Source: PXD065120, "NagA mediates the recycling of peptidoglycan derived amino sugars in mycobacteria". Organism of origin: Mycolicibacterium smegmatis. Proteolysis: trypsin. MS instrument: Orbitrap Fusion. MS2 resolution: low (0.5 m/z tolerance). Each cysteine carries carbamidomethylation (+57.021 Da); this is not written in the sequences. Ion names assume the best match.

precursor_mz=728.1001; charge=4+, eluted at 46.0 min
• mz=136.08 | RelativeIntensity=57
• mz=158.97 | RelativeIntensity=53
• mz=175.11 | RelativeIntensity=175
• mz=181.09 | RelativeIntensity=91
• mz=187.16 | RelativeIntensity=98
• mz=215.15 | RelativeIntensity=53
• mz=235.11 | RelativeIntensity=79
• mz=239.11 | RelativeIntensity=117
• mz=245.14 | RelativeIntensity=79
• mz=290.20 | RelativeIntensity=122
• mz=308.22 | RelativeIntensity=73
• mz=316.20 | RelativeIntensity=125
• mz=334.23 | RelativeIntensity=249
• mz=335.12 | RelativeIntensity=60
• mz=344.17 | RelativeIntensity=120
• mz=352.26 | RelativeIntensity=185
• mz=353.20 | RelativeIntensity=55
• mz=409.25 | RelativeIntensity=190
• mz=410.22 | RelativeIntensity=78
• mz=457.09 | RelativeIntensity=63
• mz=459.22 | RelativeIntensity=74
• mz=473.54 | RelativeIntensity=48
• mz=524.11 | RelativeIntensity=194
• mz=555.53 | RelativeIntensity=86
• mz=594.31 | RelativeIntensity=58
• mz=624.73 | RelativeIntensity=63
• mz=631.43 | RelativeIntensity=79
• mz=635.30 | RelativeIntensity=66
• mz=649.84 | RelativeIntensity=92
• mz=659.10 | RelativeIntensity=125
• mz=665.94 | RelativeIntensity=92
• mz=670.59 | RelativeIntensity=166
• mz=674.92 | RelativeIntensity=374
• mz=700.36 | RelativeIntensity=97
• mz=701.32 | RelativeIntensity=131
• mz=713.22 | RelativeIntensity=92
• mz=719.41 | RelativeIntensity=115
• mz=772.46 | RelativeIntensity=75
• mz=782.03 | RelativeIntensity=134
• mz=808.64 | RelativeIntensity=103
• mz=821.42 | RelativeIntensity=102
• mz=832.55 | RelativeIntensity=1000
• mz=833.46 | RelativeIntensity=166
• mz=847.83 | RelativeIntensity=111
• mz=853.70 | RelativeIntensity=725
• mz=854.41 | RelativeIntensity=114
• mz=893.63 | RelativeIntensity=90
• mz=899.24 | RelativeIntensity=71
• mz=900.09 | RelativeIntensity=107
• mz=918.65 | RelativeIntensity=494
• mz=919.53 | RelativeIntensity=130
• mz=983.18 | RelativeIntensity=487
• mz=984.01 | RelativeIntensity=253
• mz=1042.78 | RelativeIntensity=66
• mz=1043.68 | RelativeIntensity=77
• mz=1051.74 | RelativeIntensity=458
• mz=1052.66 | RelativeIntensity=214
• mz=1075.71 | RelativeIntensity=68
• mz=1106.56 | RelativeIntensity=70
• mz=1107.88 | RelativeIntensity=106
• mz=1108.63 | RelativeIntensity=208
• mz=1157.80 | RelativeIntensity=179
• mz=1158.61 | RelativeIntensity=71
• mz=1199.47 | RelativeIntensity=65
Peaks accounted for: 175.11 y1, 409.25 y3, 524.11 y4, 1106.56 y9, 782.03 y12^2, 832.55 y13^2, 555.53 y13^3, 918.65 y15^2, 983.18 y16^2, 1051.74 y17^2, 1107.88 y18^2, 1157.80 y19^2, 821.42 y20^3, 853.70 y21^3, 899.24 y22^3, 215.15 b2, 352.26 b3, 808.64 b7, 473.54 b8^2, 334.23 b3-18, 187.16 a2, 136.08 immonium Y, 158.97 immonium W, 353.20 b3 iso1
ID: LTHPM[+15.9949]VLHEGDTHYRPIAWDDAYR [firm, 99%]
Formula: C130H189N37O38S | Calculated monoisotopic mass: 2908.3715 Da | Mass error: -0.1 ppm | Share of listed intensity explained: 55% | Bonds covered: 14 of 23 | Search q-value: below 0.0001 | Measured neutral mass: 2908.371 Da | Order taken from the database: L1-T2, G10-D11, H13-R15, P16-D20, A22-Y23